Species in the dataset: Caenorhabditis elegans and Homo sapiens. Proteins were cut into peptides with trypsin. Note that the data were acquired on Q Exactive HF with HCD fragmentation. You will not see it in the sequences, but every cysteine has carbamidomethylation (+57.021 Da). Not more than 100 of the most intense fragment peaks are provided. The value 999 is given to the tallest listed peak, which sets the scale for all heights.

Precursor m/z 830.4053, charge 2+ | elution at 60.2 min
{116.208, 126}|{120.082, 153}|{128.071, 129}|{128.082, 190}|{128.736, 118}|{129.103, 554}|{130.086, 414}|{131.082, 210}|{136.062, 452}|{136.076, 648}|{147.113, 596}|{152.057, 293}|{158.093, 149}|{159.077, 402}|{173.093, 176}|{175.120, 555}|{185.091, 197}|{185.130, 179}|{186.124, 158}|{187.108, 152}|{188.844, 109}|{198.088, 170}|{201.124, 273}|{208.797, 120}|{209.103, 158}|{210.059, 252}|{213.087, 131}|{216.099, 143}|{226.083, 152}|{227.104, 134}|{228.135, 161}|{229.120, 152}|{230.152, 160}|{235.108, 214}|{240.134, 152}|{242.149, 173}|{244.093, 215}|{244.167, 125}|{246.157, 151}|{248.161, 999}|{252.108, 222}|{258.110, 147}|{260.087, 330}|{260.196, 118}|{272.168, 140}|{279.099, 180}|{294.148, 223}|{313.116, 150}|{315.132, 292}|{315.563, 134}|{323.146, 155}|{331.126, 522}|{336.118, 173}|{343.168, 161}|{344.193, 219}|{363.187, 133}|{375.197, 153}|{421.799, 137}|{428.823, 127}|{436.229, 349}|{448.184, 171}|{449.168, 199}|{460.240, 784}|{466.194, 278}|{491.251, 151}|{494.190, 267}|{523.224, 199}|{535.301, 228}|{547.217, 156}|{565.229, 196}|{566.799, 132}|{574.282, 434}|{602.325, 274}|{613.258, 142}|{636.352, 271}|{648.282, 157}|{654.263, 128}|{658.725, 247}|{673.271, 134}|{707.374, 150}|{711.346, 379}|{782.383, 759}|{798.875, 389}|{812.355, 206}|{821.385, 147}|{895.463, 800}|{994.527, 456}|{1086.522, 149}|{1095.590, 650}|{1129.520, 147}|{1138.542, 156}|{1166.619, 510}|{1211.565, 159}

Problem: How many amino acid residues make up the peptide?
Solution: 16 residues.

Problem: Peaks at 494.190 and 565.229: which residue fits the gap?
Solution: Measured gap 71.039 versus residue mass 71.037: a match to alanine (A).

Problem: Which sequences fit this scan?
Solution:
- ASGN[Deamidated]YATVIAHNPDTK (near certain)

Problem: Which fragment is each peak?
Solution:
y_1-18: 129.103
y_1-17: 130.086
a_2: 131.082
immonium Y: 136.076
y_1: 147.113
b_2: 159.077
AT internal: 173.093
PD-28 internal: 185.091
IA internal: 185.130
b_3-18: 198.088
TV internal: 201.124
AH internal: 209.103
PD internal: 213.087
b_3: 216.099
y_2-18: 230.152
YA internal: 235.108
y_2: 248.161
HN internal: 252.108
SGN[Deamidated] internal: 260.087
N[Deamidated]Y internal: 279.099
b_4-18: 313.116
AHN internal: 323.146
b_4: 331.126
GN[Deamidated]Y internal: 336.118
y_3: 363.187
IAHN internal: 436.229
y_4: 460.240
a_5: 466.194
b_5: 494.190
b_6-18: 547.217
b_6: 565.229
y_5: 574.282
y_6: 711.346
y_7: 782.383
precursor-18(2+): 821.385
y_8: 895.463
y_9: 994.527
b_11: 1086.522
y_10: 1095.590
y_11: 1166.619